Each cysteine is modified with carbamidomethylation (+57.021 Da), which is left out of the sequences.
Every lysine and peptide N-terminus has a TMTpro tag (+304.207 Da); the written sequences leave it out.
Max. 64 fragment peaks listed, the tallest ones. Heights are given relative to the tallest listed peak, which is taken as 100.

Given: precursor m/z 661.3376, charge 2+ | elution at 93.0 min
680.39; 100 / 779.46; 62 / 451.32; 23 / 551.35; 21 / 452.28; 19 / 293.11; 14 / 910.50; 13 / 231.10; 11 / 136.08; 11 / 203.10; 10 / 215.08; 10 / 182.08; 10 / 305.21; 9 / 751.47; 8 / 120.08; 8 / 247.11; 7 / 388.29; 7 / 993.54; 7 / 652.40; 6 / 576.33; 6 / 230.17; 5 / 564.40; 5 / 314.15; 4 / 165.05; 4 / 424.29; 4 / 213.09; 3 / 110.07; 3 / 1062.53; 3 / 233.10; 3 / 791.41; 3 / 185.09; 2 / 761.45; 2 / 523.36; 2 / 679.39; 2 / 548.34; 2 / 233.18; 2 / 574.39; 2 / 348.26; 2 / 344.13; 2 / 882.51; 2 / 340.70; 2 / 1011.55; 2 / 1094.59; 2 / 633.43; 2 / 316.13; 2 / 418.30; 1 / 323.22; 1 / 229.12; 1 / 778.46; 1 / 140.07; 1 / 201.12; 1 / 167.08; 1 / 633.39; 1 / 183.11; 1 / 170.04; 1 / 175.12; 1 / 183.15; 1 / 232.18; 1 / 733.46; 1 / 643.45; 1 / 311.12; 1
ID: FVEVMTEY
P(correct): 99%
Modifications: only the fixed ones
Intensity explained: 77%
Source protein: Syntaxin-1B (Stx1b, P61265)
Position in protein: 126-133
Taxon: Rattus norvegicus
Cleavage: one end was not made by the enzyme
Residues whose order the peaks leave open: none
Assigned peaks: 120.08 = imm. F, 136.08 = imm. Y, 182.08 = y1, 201.12 = int VE-CO, 203.10 = int TE-CO, 213.09 = int TE-H2O, 215.08 = int MT-H2O, 229.12 = int VE, 231.10 = int TE, 233.10 = int MT, 293.11 = y2-H2O, 305.21 = tag ion, 311.12 = y2, 424.29 = a1, 452.28 = b1, 523.36 = a2, 551.35 = b2, 652.40 = a3, 680.39 = b3, 751.47 = a4, 761.45 = b4-H2O, 779.46 = b4, 882.51 = a5, 910.50 = b5, 993.54 = b6-H2O, 1011.55 = b6

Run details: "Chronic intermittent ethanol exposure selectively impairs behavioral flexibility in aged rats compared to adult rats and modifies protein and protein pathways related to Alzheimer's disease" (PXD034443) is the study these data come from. Taxonomy: Rattus norvegicus. Conditions of this sample: material: hippocampus; time: young adult (8 weeks old at start); tmt mix: ethanol gavage and water gavage rats; fraction: 23. The peptides result from digestion with trypsin. MS used: Q Exactive HF.